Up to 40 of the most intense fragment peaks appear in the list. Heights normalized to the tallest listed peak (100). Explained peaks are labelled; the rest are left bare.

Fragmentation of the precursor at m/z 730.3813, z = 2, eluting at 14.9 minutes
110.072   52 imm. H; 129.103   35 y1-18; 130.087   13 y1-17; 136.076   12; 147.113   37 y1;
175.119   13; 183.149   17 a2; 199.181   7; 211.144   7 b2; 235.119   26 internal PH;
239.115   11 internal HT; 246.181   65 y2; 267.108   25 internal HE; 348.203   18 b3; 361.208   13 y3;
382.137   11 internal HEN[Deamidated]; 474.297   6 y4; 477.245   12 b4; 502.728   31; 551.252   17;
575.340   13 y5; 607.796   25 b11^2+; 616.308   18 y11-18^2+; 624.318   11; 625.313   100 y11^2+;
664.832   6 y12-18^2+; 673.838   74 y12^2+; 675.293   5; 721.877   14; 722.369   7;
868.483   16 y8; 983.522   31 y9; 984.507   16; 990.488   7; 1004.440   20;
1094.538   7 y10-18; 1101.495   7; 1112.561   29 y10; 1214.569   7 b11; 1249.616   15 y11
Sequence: IPHEN[Deamidated]GVHTIDVK (near certain)
Mods: deamidation on N5; Formula: C64H102N18O21; Mass error: +0.9 ppm; Matched intensity: 81%; Cleavages seen: 10 of 12; Protein: Filamin-B (FLNB, O75369); Location: 2348-2360; Order not shown by the fragments: G6-H8

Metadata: Sample: Homo sapiens. Recorded for this sample: run type: fraction series; strain: MHCC97H; material: cells; health: hepatocellular carcinoma; method: Q Exactive, data-dependent LC-MS/MS; fraction: fraction 22. Note that fragmentation was by HCD.